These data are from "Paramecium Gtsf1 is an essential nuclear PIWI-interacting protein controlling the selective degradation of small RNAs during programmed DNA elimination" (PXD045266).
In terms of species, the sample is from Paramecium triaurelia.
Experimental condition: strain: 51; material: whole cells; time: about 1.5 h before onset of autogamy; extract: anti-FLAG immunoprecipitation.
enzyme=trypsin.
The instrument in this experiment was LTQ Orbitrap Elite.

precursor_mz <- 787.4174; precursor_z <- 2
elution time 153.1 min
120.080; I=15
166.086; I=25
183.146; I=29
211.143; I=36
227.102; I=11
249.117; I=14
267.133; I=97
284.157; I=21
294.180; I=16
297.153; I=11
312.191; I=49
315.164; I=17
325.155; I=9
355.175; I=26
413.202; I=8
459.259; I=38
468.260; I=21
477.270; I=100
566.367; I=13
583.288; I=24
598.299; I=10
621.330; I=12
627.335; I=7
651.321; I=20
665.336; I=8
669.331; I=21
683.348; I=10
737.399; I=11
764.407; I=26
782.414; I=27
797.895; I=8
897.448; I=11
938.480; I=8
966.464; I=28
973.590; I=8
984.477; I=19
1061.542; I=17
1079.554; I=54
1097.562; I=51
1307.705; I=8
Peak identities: imm. F 120.080, y1 166.086, int LP 211.143, y2 267.133, int PLT-H2O 294.180, b4-H2O 297.153, int PLT 312.191, b4 315.164, int PWA 355.175, int DSLP 413.202, y4-H2O 459.259, int PWAI 468.260, y4 477.270, int PWAID 583.288, b6 598.299, b7-H2O 651.321, b7 669.331, b8-H2O 764.407, b8 782.414, b9 897.448, b10-H2O 966.464, b10 984.477, b11-H2O 1079.554, b11 1097.562, b13 1307.705
Top candidate: VGGTPWAIDSLPLTF
ID confidence: 99%
Mods: none; Formula: C75H112N16O21; Theoretical neutral mass: 1572.8188 Da; Matched intensity: 80%; Bonds covered: 9 of 14; Source protein: Uncharacterized protein (POCTA_138.1.T0710179, A0A8S1VPL6); Location: 517-531; Precursor neutral mass: 1572.820 Da; Cleavage: one end was not made by the enzyme; Residues whose order the peaks leave open: V1-T4, P5-W6, P12-L13